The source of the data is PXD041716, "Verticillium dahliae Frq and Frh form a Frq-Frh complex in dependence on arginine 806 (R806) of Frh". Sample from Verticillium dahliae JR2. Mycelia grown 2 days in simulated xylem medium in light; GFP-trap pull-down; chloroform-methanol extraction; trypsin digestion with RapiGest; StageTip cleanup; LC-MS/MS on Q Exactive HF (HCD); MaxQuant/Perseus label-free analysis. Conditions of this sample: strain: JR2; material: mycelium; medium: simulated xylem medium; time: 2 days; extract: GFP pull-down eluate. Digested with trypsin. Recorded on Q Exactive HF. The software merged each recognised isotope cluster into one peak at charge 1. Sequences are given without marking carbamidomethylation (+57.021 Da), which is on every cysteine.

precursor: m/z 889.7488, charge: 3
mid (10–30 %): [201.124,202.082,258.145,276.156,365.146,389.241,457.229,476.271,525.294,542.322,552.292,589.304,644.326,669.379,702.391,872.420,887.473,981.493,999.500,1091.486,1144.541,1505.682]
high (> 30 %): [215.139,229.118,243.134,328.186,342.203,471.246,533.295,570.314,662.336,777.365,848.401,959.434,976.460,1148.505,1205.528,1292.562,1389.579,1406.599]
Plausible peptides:
* LEVEVVENSYVNSGGDQADEGSLEK [0.99]
Mods: none
Monoisotopic mass: 2666.2195 Da
Precursor mass error: +1.9 ppm
Precursor neutral mass: 2666.225 Da
Fragment matches:
201.12 → SL internal
202.08 → NS internal
215.14 → a2
229.12 → EV internal
243.13 → b2
258.15 → y2-H2O
276.16 → y2
328.19 → VEV internal
342.20 → b3
365.15 → NSY internal
389.24 → y3
457.23 → EVEV internal
471.25 → b4
476.27 → y4
533.30 → y5
542.32 → a5
570.31 → b5
644.33 → y6-H2O
662.34 → y6
669.38 → b6
777.37 → y7
848.40 → y8
959.43 → y9-NH3
976.46 → y9
981.49 → b9-H2O
999.50 → b9
1091.49 → y10
1148.51 → y11
1205.53 → y12
1292.56 → y13
1389.58 → y14-NH3
1406.60 → y14
1505.68 → y15